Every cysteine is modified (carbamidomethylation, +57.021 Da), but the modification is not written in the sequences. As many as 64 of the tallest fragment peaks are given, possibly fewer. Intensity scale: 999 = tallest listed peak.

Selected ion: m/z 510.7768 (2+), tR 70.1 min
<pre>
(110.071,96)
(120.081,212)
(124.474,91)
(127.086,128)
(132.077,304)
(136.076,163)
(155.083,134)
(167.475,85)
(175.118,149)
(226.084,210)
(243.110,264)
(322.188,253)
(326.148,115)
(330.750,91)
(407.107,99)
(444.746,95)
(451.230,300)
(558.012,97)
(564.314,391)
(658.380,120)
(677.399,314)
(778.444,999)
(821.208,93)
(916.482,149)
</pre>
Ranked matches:
1) NQTLLEFR [99%]
Modified residues: none | Chemical formula: C45H73N13O14 | Mass error: -0.9 ppm | Intensity explained: 67% | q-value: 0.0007 | From protein: Tropomodulin (RvY_05966, A0A1D1UZW4) | Residues: 290-297 | Protein's organism: Ramazzottius varieornatus | Observed mass: 1019.539 Da | Stretches of unproven order: N1-Q2
Peaks accounted for:
<pre>
(110.071,96) n/a
(120.081,212) imm. F
(124.474,91) n/a
(127.086,128) n/a
(132.077,304) n/a
(136.076,163) n/a
(155.083,134) n/a
(167.475,85) n/a
(175.118,149) y1
(226.084,210) b2-NH3
(243.110,264) b2
(322.188,253) y2
(326.148,115) b3-H2O
(330.750,91) n/a
(407.107,99) n/a
(444.746,95) y7-H2O²⁺
(451.230,300) y3
(558.012,97) n/a
(564.314,391) y4
(658.380,120) n/a
(677.399,314) y5
(778.444,999) y6
(821.208,93) n/a
(916.482,149) n/a
</pre>

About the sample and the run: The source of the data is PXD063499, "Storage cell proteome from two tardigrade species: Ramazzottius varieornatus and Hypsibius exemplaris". The study covers Ramazzottius varieornatus and Hypsibius exemplaris. Protease used: trypsin. Spectra from Orbitrap Exploris 480, fragmentation method HCD.